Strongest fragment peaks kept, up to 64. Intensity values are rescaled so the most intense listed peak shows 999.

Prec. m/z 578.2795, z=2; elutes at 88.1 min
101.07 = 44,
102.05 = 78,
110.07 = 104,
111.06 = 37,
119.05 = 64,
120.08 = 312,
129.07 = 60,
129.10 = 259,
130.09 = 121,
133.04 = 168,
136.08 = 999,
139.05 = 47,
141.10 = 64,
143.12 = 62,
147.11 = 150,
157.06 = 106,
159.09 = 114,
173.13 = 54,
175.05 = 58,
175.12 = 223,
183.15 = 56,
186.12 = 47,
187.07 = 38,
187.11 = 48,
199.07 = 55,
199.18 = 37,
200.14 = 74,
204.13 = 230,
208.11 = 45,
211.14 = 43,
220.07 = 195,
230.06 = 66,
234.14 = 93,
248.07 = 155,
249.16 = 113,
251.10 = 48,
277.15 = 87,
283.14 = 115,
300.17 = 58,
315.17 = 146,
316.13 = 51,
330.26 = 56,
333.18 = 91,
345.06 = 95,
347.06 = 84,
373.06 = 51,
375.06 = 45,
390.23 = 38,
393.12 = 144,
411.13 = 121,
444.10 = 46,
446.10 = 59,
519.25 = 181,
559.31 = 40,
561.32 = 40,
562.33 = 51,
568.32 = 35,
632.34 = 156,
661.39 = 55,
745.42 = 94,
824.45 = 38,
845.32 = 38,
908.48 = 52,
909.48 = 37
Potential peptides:
1) C[Carbamidomethyl]SYILWEGK, probability 99%
Modifications: carbamidomethylation on C1
Chemical formula: C53H78N12O15S
Calculated monoisotopic mass: 1154.5430 Da
Share of listed intensity explained: 62%
Observed mass: 1154.544 Da
Order taken from the database: C1-S2
What each peak is: y1 = 147.11 | y2 = 204.13 | y3 = 333.18 | y4 = 519.25 | y5 = 632.34 | y6 = 745.42 | y7 = 908.48 | b2 = 248.07 | b3 = 411.13 | y1-H2O = 129.10 | y1-NH3 = 130.09 | y2-H2O = 186.12 | y2-NH3 = 187.11 | y3-H2O = 315.17 | b2-H2O = 230.06 | b3-H2O = 393.12 | a1 = 133.04 | a2 = 220.07 | int EG = 187.07 | int YI-CO = 249.16 | int SY = 251.10 | int YI = 277.15 | int LW = 300.17 | int WE = 316.13 | int YIL = 390.23 | E immonium = 102.05 | Y immonium = 136.08 | W immonium = 159.09

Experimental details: The protein sample was treated with trypsin for digestion. Measured on Q Exactive (HCD).